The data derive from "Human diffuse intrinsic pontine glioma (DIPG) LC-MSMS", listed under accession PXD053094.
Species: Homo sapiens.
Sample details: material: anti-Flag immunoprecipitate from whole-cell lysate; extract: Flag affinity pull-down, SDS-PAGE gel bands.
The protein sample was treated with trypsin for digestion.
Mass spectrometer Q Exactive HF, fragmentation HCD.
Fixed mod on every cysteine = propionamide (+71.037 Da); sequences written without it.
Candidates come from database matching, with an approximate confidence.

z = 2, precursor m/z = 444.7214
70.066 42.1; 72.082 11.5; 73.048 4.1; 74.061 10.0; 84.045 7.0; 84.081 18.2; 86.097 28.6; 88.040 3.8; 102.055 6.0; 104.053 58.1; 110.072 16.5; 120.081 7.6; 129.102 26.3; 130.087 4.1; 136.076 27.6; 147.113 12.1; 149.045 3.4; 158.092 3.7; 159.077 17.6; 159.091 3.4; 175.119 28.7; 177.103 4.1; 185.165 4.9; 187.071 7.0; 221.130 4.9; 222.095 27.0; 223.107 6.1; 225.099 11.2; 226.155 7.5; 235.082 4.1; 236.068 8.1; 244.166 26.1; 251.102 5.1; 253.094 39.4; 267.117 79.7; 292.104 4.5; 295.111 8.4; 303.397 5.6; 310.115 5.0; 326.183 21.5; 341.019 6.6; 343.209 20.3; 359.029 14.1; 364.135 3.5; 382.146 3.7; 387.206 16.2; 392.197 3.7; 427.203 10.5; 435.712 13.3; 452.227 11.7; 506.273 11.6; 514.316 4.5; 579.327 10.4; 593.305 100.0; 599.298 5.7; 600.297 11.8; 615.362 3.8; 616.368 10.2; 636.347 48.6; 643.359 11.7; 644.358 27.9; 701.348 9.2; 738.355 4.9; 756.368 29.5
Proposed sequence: DHGGIFSR
Conf.: highly likely
Elemental formula: C38H57N13O12; Theoretical neutral mass: 887.4250 Da; Mass error: +3.7 ppm; Explained intensity: 24%; Bonds covered: 4 of 7; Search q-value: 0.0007; Organism: Homo sapiens
Explained peaks: 86.097: imm(L/I); 88.040: a1; 110.072: imm(H); 120.081: imm(F); 158.092: y1-17; 175.119: y1; 225.099: a2; 235.082: b2-18; 253.094: b2; 292.104: b3-18; 310.115: b3; 387.206: y7^2; 392.197: y3-17; 435.712: p-18^2; 579.327: y5; 636.347: y6